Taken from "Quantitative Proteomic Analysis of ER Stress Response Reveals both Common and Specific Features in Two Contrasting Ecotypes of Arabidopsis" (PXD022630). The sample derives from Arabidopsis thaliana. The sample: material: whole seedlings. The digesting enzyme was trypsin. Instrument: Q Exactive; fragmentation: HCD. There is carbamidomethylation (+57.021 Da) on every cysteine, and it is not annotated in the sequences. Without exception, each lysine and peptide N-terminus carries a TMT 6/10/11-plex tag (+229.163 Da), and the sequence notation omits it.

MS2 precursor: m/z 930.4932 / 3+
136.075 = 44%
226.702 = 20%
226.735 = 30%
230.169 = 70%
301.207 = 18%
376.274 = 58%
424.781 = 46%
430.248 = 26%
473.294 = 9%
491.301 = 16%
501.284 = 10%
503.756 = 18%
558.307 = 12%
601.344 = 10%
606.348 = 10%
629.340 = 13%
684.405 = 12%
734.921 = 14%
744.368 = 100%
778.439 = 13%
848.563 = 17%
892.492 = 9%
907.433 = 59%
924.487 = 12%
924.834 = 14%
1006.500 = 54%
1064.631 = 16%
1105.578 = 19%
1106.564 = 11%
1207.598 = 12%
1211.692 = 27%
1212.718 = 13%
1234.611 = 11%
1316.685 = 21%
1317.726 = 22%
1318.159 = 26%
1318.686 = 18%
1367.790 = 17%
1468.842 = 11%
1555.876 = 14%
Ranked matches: {"AEAGADYVVESTGVFTDKDK": 0.99}
Precursor error: -5.8 ppm
Intensity explained: 82%
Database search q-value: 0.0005
Cleavage: one end was not made by the enzyme
Annotated peaks:
  136.075 imm Y
  230.169 tag ion
  301.207 b(1)
  376.274 y(1)
  424.781 y(3)++
  430.248 b(2)
  473.294 a(3)
  491.301 y(2)
  501.284 b(3)
  558.307 b(4)
  601.344 a(5)
  606.348 y(6)++
  629.340 b(5)
  684.405 y(8)++
  734.921 y(9)++
  744.368 b(6)
  778.439 y(10)++
  848.563 y(3)
  892.492 y(12)++
  907.433 b(7)
  924.487 parent-H2O+++
  924.834 parent-H2O+++ M+1
  1006.500 b(8)
  1064.631 y(5)
  1105.578 b(9)
  1106.564 b(9) M+1
  1207.598 b(19)++
  1211.692 y(6)
  1234.611 b(10)
  1367.790 y(8)
  1468.842 y(9)
  1555.876 y(10)